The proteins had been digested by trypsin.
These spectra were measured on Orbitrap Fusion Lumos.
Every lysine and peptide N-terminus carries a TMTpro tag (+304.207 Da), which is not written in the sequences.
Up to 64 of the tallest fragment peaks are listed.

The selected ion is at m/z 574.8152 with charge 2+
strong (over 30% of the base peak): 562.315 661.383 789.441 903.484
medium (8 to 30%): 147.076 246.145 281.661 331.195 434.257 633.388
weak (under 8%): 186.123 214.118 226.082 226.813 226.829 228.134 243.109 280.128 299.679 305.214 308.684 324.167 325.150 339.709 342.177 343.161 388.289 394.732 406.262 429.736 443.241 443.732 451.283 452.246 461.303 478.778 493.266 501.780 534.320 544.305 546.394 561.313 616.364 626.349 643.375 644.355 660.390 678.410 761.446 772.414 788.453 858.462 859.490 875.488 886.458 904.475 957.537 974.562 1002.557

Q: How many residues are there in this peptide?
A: It contains 7 residues.

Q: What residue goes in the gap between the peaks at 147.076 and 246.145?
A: The gap equals 99.069 and corresponds to valine (V), which has a residue mass of 99.068.

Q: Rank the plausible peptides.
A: EQVQNVQ
Conf.: 99%
Other candidates: none

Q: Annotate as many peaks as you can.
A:
mz,ion
147.076,y1
246.145,y2
434.257,b1
562.315,b2
661.383,b3
789.441,b4
903.484,b5
1002.557,b6
228.134,y2-H2O
342.177,y3-H2O
343.161,y3-NH3
544.305,b2-H2O
643.375,b3-H2O
644.355,b3-NH3
772.414,b4-NH3
886.458,b5-NH3
406.262,a1
534.320,a2
633.388,a3
761.446,a4
875.488,a5
974.562,a6
186.123,int(NV-CO)
214.118,int(NV)
243.109,int(QN)
305.214,whole tag

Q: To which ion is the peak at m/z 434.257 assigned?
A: m/z 434.257 corresponds to b1, i.e. the first residue (E), charge 1+.